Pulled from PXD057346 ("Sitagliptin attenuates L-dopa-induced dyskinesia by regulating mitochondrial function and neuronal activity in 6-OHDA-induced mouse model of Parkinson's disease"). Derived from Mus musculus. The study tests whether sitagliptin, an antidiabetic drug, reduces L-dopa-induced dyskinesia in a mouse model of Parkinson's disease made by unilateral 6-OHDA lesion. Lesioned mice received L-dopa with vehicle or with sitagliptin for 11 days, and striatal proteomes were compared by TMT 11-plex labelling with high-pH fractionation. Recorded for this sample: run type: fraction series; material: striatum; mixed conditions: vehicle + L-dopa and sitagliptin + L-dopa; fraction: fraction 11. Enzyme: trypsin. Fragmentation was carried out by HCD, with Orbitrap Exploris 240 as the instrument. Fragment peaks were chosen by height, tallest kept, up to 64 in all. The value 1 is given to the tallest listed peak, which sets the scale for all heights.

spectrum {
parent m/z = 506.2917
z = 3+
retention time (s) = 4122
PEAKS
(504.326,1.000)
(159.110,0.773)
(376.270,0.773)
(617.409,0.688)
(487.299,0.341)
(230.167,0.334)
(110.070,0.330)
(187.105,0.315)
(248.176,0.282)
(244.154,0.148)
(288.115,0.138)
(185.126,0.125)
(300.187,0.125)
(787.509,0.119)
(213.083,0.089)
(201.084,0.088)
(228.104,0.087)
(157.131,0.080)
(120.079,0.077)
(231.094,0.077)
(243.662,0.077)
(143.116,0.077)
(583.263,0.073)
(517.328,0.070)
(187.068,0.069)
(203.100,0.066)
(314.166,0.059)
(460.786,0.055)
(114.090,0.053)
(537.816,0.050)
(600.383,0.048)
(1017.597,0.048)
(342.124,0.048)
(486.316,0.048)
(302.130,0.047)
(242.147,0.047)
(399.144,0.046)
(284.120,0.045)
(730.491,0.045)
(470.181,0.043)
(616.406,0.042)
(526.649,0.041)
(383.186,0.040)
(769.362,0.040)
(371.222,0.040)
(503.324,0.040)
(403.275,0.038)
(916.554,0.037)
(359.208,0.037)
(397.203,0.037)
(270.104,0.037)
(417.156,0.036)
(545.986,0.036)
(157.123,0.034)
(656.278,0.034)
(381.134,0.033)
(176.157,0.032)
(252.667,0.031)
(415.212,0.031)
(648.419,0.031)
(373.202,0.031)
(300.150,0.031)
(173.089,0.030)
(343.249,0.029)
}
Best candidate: SVLAETEGILQK[TMT6plex] [secure, 99%]
Formula: C64[13C]4H118N15[15N]O22 | Share of listed intensity explained: 76% | Bond coverage: 10 of 11 | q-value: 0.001
What each peak is: [(157.131, "LA-CO internal"), (159.110, "a2"), (173.089, "AE-CO internal"), (185.126, "LA internal"), (187.068, "EG internal"), (187.105, "b2"), (201.084, "AE internal"), (203.100, "ET-CO internal"), (213.083, "ET-H2O internal"), (230.167, "tag ion"), (231.094, "ET internal"), (242.147, "LQ internal"), (244.154, "y2-NH3++"), (252.667, "y2++"), (270.104, "TEG-H2O internal"), (284.120, "AET-H2O internal"), (288.115, "TEG internal"), (300.150, "EGI internal"), (300.187, "b3"), (302.130, "AET internal"), (314.166, "LAE internal"), (371.222, "b4"), (376.270, "y1"), (415.212, "LAET internal"), (417.156, "ETEG internal"), (486.316, "y2-H2O"), (487.299, "y2-NH3"), (504.326, "y2"), (600.383, "y3-NH3"), (617.409, "y3"), (730.491, "y4"), (769.362, "b8-H2O"), (787.509, "y5"), (916.554, "y6"), (1017.597, "y7")]